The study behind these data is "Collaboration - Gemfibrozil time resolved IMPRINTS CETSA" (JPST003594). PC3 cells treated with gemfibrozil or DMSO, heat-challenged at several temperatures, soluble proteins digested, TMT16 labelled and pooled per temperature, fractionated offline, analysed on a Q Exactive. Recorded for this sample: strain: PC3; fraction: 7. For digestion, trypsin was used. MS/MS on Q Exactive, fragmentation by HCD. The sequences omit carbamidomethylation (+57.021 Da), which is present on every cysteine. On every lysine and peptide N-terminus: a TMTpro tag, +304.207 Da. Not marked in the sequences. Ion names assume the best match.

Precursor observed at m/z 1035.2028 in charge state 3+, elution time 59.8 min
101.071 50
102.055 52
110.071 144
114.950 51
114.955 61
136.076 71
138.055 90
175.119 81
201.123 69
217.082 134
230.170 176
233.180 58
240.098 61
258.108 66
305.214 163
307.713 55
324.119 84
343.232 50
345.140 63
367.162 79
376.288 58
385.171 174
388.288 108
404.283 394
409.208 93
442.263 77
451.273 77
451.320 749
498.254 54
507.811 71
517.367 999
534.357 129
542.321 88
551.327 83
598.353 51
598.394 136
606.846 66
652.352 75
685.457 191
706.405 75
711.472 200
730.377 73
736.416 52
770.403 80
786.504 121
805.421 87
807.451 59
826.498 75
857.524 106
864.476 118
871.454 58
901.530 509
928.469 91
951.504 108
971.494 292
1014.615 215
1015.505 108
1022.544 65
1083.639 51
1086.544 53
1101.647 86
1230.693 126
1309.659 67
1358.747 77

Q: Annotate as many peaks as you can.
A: 451.320 is y1, 598.353 is y2, 770.403 is y4, 871.454 is y5, 928.469 is y6, 1015.505 is y7, 1086.544 is y8, 404.283 is b1, 517.367 is b2, 685.457 is b4, 786.504 is b5, 901.530 is b6, 1014.615 is b7, 1101.647 is b8, 1230.693 is b9, 1358.747 is b10, 534.357 is y2-CH4SO, 706.405 is y4-CH4SO, 807.451 is y5-CH4SO, 864.476 is y6-CH4SO, 951.504 is y7-CH4SO, 1022.544 is y8-CH4SO, 1309.659 is y11-CH4SO, 1083.639 is b8-H2O, 376.288 is a1, 201.123 is int. LS, 217.082 is int. TD, 240.098 is int. EQ-H2O, 258.108 is int. EQ, 345.140 is int. SEQ, 385.171 is int. PATD, 498.254 is int. PATDL, 101.071 is immonium Q, 102.055 is immonium E, 305.214 is whole tag

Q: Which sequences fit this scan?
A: VIPATDLSEQISTAGTEASGTGN[+0.9840]M[+15.9949]K (confidence 95%)

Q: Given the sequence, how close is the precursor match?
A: The calculated m/z is 1035.2035, so the error is -0.7 ppm.